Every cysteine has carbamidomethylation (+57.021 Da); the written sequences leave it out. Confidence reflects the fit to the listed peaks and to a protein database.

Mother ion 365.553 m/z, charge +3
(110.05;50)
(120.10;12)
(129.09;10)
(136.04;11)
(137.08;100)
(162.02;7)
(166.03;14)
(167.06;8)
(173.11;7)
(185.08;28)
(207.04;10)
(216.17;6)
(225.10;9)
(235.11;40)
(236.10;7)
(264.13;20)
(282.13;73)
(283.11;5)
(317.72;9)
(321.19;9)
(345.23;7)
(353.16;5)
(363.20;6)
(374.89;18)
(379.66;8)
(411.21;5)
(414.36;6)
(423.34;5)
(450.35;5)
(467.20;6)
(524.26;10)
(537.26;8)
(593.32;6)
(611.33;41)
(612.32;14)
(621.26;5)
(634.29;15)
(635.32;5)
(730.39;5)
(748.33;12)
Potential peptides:
1) LK[Label:13C(6)15N(2)]PHSLEPR[Label:13C(6)15N(4)], very high, 99%
Chemical formula: C36[13C]12H81N9[15N]6O13 | Theoretical neutral mass: 1093.6363 Da | Intensity explained: 48% | Bond coverage: 7 of 8 | From protein: RING finger protein unkempt homolog (UNK, Q9C0B0) | Location: 438-446 | Taxon: Homo sapiens | Measured neutral mass: 1093.637 Da | Residues whose order the peaks leave open: L1-K2
Fragment matches: 110.05 -> immonium H | 185.08 -> y1 | 264.13 -> y2-H2O | 282.13 -> y2 | 374.89 -> y6²⁺ | 411.21 -> y3 | 414.36 -> y7-H2O²⁺ | 423.34 -> y7²⁺ | 467.20 -> b4-NH3 | 524.26 -> y4 | 593.32 -> y5-H2O | 611.33 -> y5 | 612.32 -> y5 13C | 730.39 -> y6-H2O | 748.33 -> y6

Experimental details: The sample was obtained from Homo sapiens. Run on Orbitrap Fusion. Fragment tolerance: 0.5 m/z.